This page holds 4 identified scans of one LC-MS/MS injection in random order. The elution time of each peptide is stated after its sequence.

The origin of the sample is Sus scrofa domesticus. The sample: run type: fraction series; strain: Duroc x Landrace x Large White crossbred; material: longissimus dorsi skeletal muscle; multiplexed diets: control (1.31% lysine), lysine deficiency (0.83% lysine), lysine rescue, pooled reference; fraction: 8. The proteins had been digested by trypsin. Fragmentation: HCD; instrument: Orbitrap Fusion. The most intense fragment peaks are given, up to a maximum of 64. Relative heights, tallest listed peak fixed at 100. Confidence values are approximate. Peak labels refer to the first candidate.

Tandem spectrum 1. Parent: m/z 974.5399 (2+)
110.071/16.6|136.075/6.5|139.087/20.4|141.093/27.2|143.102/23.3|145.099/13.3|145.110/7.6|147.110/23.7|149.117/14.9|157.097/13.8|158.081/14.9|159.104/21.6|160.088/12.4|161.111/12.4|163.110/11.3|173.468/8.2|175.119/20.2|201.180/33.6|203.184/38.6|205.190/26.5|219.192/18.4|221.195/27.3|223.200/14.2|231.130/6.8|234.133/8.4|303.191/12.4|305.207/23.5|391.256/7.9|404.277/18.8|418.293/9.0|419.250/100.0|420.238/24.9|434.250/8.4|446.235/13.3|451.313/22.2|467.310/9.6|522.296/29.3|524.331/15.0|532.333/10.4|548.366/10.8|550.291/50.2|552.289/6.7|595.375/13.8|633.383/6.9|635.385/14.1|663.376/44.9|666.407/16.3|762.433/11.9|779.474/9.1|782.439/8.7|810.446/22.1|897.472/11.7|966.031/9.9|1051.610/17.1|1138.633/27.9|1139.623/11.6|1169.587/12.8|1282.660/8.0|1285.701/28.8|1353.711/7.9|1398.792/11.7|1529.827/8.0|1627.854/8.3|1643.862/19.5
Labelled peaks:
ion	m/z
y1 +K[iTRAQ8plex]	451.313
y3 +SG	595.375
y4 +A	666.407
y8	1051.610
y9 +S	1138.633
y10 +F	1285.701
y11 +L	1398.792
y12 +M	1529.827
b1 +[iTRAQ8plex]-N	419.250
b2 +M	550.291
b3 +L	663.376
b4 +F	810.446
b5 +S	897.472
b8 +GTN	1169.587
b9 +I	1282.660
b10 +A	1353.711
a1	391.256
a2	522.296
a3	635.385
precursor-NH3++	966.031
Potential peptides:
1) [iTRAQ8plex]-NMLFSGTNIASGK[iTRAQ8plex], 99%
Elution time: 54.2 minutes

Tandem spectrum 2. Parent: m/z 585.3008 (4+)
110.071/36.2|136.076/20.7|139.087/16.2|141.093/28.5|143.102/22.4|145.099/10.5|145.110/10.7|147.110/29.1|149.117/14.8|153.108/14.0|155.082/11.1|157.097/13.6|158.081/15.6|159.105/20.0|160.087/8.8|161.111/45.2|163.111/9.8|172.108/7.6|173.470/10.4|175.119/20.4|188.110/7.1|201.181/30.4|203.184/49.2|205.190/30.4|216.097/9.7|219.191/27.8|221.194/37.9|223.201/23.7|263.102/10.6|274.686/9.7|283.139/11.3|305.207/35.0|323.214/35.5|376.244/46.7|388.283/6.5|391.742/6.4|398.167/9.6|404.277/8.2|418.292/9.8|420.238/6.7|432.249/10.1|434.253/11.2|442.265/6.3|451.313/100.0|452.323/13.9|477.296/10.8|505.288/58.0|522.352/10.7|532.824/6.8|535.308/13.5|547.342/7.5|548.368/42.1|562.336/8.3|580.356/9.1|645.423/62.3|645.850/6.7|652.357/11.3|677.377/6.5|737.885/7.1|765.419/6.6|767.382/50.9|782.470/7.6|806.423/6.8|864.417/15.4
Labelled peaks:
ion	m/z
y1 +K[iTRAQ8plex]	451.313
y2 +P	548.368
y2++	274.686
y3 +P	645.423
y3++	323.214
y4 +H	782.470
y4++	391.742
y10++	737.885
b1 +[iTRAQ8plex]-A	376.244
b2 +E	505.288
b3 +F	652.357
b4 +D	767.382
a2	477.296
internal-PGQ	283.139
internal-DPGQ	398.167
Imm-H	110.071
Imm-Y	136.076
Potential peptides:
1) [iTRAQ8plex]-AEFDPGQDTYQHPPK[iTRAQ8plex], 99%
Elution time: 38.0 minutes

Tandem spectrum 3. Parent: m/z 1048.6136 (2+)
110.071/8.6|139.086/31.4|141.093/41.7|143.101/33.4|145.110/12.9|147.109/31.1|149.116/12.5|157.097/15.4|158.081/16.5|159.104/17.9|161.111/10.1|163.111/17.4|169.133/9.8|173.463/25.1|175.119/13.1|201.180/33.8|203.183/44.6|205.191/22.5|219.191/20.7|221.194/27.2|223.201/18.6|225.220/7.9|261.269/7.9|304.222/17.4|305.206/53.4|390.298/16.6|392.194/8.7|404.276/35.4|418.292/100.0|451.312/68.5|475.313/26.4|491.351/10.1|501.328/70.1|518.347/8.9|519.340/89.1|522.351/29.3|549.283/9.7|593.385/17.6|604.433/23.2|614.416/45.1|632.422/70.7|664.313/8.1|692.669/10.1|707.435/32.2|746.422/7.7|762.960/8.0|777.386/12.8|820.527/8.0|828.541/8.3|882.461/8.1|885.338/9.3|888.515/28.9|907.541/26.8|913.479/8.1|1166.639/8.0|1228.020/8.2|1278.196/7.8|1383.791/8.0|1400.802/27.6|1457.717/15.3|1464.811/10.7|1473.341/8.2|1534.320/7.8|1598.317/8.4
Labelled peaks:
ion	m/z
y1 +K[iTRAQ8plex]	451.312
y2 +A	522.351
y3 +A	593.385
y4 +N	707.435
y6 +SI	907.541
b1 +[iTRAQ8plex]-I	418.292
b2 +T	519.340
b3 +I	632.422
b5 +PV	828.541
b2-H2O	501.328
b3-H2O	614.416
a1	390.298
a2	491.351
a3	604.433
Potential peptides:
1) [iTRAQ8plex]-ITIPVDM[Oxidation]VSINAAK[iTRAQ8plex], 99%
Elution time: 56.1 minutes

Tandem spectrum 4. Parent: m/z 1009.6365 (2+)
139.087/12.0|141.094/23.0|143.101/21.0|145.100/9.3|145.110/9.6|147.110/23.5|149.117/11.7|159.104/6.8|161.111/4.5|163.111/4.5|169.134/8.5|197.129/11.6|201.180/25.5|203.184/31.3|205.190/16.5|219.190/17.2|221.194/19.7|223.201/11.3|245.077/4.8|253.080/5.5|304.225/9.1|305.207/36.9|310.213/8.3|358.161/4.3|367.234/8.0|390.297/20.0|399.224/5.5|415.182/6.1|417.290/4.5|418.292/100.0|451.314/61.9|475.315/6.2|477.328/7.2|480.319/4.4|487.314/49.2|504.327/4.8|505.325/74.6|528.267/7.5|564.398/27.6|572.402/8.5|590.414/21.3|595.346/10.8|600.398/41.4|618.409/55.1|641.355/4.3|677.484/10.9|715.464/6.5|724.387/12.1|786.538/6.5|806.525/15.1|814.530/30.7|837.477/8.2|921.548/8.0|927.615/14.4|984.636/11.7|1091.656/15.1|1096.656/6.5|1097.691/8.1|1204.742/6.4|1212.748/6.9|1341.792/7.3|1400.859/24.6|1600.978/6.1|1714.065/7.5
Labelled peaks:
ion	m/z
y1 +K[iTRAQ8plex]	451.314
y2 +L	564.398
y3 +I	677.484
y4 +E	806.525
y5 +D	921.548
y7 +GL	1091.656
y8 +I	1204.742
y10 +PV	1400.859
y12 +SL	1600.978
b1 +[iTRAQ8plex]-I	418.292
b2 +S	505.325
b3 +L	618.409
b4 +P	715.464
b5 +V	814.530
b6 +I	927.615
b7 +G	984.636
b9 +LD	1212.748
b10 +E	1341.792
b2-H2O	487.314
b3-H2O	600.398
a1	390.297
a2	477.328
a3	590.414
a5	786.538
internal-PV-CO	169.134
internal-PV	197.129
internal-DE	245.077
internal-LPV	310.213
internal-LDE	358.161
internal-PVIG	367.234
internal-IGLD	399.224
internal-GLDE	415.182
internal-PVIGL	480.319
internal-PVIGLD	595.346
Potential peptides:
1) [iTRAQ8plex]-ISLPVIGLDEILK[iTRAQ8plex], 99%
Elution time: 67.5 minutes